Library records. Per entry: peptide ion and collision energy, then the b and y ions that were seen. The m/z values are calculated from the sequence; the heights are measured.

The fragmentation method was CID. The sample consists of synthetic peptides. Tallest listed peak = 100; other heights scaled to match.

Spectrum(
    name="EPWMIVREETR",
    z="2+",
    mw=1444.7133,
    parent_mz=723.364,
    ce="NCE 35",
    masses=[276.167,395.214,405.209,517.277,534.252,610.316,658.843,690.353,912.476,1041.519,1170.561,1271.609],
    heights=[16,6,2,1,2,4,100,1,2,8,20,2],
    ann=["y2","y6²⁺","y3","y8²⁺","y4","y9²⁺","y10²⁺","y5","b7","b8","b9","b10"]
)

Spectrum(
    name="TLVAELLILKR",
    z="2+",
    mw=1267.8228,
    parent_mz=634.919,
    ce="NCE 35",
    masses=[215.139,303.214,314.207,321.737,385.245,416.298,442.800,478.319,514.287,527.853,529.382,584.395,627.371,642.466,740.455,755.550,853.539,884.593,955.630,966.623,1054.698,1094.718],
    heights=[15,10,10,1,4,23,9,18,6,100,38,7,10,31,10,32,8,28,49,5,35,2],
    ann=["b2","y2","b3","y5²⁺","b4","y3","y7²⁺","y8²⁺","b5","y9²⁺","y4","y10²⁺","b6","y5","b7","y6","b8","y7","y8","b9","y9","b10"]
)

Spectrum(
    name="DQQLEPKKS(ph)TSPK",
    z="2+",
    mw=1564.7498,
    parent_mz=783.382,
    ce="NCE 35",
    masses=[244.166,331.198,372.151,432.245,484.264,485.235,597.810,599.244,614.278,661.839,710.329,725.869,855.434,952.486,967.521,1081.529,1194.613,1235.567,1322.672],
    heights=[6,3,9,6,3,6,3,3,10,6,5,100,6,27,11,2,2,2,5],
    ann=["y2","y3","b3","y4","b8²⁺","b4","y10²⁺","y5","b5","y11²⁺","b12²⁺","y12²⁺","y7","y8","b8","y9","y10","b10","y11"]
)

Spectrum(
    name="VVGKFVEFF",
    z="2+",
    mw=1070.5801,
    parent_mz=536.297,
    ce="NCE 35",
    masses=[166.086,199.144,256.166,313.155,380.224,384.261,442.197,453.758,486.763,531.329,630.397,688.334,759.440,816.429,873.451,906.508,972.519],
    heights=[14,23,1,45,1,3,13,20,3,1,27,3,50,2,100,40,5],
    ann=["y1","b2","b3","y2","b7²⁺","b4","y3","b8²⁺","y8²⁺","b5","b6","y5","b7","y6","y7","b8","y8"]
)